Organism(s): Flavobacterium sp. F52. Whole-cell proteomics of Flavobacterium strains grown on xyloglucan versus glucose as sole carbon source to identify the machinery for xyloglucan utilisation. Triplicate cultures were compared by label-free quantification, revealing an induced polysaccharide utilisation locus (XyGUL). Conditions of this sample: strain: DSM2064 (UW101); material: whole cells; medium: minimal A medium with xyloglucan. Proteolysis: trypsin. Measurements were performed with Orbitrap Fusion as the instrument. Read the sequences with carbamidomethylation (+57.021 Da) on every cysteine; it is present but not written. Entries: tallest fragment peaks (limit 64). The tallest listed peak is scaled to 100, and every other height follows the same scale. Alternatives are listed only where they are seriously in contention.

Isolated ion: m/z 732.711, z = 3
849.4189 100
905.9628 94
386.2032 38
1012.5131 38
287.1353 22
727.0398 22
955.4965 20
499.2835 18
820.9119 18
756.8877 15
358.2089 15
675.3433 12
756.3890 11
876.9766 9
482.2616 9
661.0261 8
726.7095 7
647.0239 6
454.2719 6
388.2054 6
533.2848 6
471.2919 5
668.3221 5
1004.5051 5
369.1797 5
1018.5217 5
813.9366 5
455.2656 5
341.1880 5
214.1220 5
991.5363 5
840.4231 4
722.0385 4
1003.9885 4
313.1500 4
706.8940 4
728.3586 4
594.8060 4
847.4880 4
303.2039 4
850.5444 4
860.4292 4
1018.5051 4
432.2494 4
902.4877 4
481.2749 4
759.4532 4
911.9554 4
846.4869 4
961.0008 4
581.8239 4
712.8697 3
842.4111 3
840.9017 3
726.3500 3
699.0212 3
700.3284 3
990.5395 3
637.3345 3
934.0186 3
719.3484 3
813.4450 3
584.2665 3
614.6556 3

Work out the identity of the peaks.
287.1353 -> b_3+, 303.2039 -> y_3+, 358.2089 -> a_4+, 369.1797 -> b_4-NH3+, 386.2032 -> b_4+, 432.2494 -> y_4+, 471.2919 -> a_5+, 481.2749 -> b_5-H2O+, 482.2616 -> b_5-NH3+, 499.2835 -> b_5+, 581.8239 -> y_10++, 637.3345 -> y_17+++, 668.3221 -> b_7-NH3+, 675.3433 -> y_18+++, 712.8697 -> y_12++, 726.7095 -> precursor-H2O+++, 727.0398 -> precursor-NH3+++, 756.3890 -> y_13++, 756.8877 -> y_13++ isotope, 820.9119 -> y_14++, 840.4231 -> y_15-H2O++, 840.9017 -> y_15-NH3++, 849.4189 -> y_15++, 902.4877 -> y_8+, 905.9628 -> y_16++, 955.4965 -> y_17++, 1003.9885 -> y_18-NH3++, 1012.5131 -> y_18++

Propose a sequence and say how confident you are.
TANVLGESFDFINKIDEVGK, 99%